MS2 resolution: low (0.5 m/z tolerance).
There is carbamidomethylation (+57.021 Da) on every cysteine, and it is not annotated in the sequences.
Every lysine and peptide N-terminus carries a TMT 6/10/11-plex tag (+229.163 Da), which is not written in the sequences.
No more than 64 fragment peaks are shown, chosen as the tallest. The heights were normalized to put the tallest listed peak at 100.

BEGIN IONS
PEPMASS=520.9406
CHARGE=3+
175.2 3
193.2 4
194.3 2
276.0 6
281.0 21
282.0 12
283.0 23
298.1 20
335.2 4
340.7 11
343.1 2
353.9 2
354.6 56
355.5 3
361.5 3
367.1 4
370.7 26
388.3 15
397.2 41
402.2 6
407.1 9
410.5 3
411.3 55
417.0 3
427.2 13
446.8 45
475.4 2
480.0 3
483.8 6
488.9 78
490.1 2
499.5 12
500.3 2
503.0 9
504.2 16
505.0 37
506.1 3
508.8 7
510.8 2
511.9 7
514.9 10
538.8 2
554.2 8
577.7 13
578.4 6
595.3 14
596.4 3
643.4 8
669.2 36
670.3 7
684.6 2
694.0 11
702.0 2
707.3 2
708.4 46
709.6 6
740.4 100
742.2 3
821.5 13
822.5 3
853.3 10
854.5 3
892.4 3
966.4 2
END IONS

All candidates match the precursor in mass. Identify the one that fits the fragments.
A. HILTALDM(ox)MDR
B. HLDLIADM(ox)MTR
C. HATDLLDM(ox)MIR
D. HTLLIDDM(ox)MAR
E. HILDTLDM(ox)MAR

B, i.e. HLDLIADM(ox)MTR.

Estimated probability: 98%
Assignments: [(175.2, "y1"), (276.0, "y2"), (298.1, "b3^2"), (335.2, "y5^2"), (354.6, "b4^2"), (367.1, "b1"), (370.7, "y6^2"), (402.2, "b5-H2O^2"), (407.1, "y3"), (411.3, "b5^2"), (427.2, "y7^2"), (446.8, "b6^2"), (483.8, "y8^2"), (504.2, "b7^2"), (514.9, "parent-H2O^3"), (554.2, "y4"), (577.7, "b8^2"), (595.3, "b3"), (596.4, "b3 iso1"), (643.4, "b9^2"), (669.2, "y5"), (670.3, "y5 iso1"), (694.0, "b10^2"), (708.4, "b4"), (709.6, "b4 iso1"), (740.4, "y6"), (821.5, "b5"), (822.5, "b5 iso1"), (853.3, "y7"), (854.5, "y7 iso1"), (892.4, "b6"), (966.4, "y8")]